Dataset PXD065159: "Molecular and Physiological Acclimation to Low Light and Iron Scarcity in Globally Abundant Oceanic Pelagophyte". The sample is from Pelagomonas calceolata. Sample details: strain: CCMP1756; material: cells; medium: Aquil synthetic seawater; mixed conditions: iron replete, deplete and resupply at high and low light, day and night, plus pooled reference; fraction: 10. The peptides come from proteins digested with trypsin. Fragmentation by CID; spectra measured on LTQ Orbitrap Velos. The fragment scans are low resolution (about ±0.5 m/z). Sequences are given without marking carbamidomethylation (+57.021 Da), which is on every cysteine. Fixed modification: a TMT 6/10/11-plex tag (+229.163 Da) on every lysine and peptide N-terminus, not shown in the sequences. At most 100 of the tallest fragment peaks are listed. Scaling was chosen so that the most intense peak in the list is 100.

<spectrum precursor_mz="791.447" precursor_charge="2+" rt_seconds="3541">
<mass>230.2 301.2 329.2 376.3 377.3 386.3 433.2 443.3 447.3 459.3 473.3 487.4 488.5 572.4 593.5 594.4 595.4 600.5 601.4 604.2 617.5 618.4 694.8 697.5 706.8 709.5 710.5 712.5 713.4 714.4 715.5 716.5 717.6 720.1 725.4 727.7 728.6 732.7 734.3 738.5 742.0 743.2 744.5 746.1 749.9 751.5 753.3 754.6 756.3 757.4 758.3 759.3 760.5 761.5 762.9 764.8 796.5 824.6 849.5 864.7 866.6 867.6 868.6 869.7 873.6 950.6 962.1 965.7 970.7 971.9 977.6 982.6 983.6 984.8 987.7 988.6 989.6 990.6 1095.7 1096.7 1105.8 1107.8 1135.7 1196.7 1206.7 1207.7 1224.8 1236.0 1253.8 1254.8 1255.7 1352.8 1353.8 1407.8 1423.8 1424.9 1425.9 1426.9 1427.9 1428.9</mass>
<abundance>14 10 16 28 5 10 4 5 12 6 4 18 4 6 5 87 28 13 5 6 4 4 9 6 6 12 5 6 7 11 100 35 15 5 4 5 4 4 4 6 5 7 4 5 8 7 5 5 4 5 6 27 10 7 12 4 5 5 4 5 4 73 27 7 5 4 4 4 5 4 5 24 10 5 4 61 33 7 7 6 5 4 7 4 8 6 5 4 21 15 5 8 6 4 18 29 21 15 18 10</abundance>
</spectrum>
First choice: VGTLDASDFAK, 99%
Modified residues: only the fixed ones
Calculated monoisotopic mass: 1580.8816 Da
Protein: sulfite oxidase (PCAL00307_LOCUS19912, A0A7S4ECC1)
Fragment matches:
301.2: a1
329.2: b1
376.3: y1
377.3: y1 13C
386.3: b2
447.3: y2
459.3: a3
487.4: b3
488.5: b3 13C
572.4: a4
594.4: y3
595.4: y3 13C
600.5: b4
601.4: b4 13C
697.5: b5-H2O
709.5: y4
710.5: y4 13C
715.5: b5
716.5: b5 13C
796.5: y5
849.5: y6-H2O
867.6: y6
868.6: y6 13C
873.6: b7
970.7: b8-H2O
982.6: y7
983.6: y7 13C
988.6: b8
989.6: b8 13C
1095.7: y8
1135.7: b9
1196.7: y9
1206.7: b10
1207.7: b10 13C
1253.8: y10
1254.8: y10 13C